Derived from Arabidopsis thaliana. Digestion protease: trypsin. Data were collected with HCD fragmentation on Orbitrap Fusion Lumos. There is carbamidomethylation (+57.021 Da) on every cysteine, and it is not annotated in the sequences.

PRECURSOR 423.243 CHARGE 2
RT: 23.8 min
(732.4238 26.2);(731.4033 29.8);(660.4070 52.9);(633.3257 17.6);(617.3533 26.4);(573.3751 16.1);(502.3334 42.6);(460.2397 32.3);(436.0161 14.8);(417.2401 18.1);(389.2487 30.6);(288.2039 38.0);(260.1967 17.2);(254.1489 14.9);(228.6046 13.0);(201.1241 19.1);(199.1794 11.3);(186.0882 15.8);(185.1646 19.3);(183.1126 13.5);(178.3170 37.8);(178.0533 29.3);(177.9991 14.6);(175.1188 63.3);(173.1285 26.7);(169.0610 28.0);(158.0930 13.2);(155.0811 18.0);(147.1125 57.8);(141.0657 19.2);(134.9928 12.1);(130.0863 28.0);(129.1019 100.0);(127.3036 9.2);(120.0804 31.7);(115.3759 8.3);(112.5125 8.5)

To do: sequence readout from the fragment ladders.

Precursor neutral mass is 844.471 Da (m/z 423.243, charge state 2+).

y fragments, read from the C-terminus, starting with one water and one proton (19.018):
y1 175.1188: +156.1010 = R
y2 288.2039: +113.0851 = L/I
y3 389.2487: +101.0448 = T
y4 502.3334: +113.0847 = L/I
y5 573.3751: +71.0417 = A
y6 660.4070: +87.0319 = S
Last y -> MH+ (whole peptide): 185.07 = maybe A + N, or G + Q; order not shown

The steps fix <gap 185.07>SALTLR, where a mass stands for residues that they leave open. Leu and Ile weigh the same, so both are written L.

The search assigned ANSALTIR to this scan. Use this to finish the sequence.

AN accounts for the 185.07 gap (calc. 185.080).
The whole peptide comes to 844.477 Da, against 844.471 measured.

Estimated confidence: 99%
Fragment annotation:
ion	m/z
y1	175.12
y6	660.41
y4	502.33
y2	288.20
y3	389.25
b2-NH3	169.06
y5	573.38
b2	186.09
a2	158.09